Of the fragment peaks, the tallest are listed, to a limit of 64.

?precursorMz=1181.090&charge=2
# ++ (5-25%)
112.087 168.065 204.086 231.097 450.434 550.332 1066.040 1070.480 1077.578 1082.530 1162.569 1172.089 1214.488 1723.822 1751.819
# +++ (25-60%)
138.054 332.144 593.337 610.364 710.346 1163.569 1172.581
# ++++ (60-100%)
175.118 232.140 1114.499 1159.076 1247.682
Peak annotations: {"112.087": "immonium R-NH3", "175.118": "y1", "231.097": "b2", "332.144": "b3", "593.337": "y5-NH3", "610.364": "y5", "1066.040": "y20^2", "1077.578": "y10", "1114.499": "b10", "1172.089": "precursor-H2O^2", "1172.581": "precursor-NH3^2", "1247.682": "y12", "1723.822": "a17", "1751.819": "b17"}
Possible identities: {"TETITGFQVDAVPANGQPPIQR with a sodium ion in place of a proton (+21.982 Da); the site is not settled": "40%"}
Precursor neutral mass: 2360.165 Da

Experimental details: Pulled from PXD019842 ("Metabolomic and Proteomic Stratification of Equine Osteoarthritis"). Organism(s): Equus caballus. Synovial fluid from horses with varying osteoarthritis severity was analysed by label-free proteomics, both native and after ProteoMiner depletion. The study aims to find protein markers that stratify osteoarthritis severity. Sample conditions: material: synovial fluid; extract: ProteoMiner depleted. The peptides result from digestion with trypsin. The measurements were made on Q Exactive.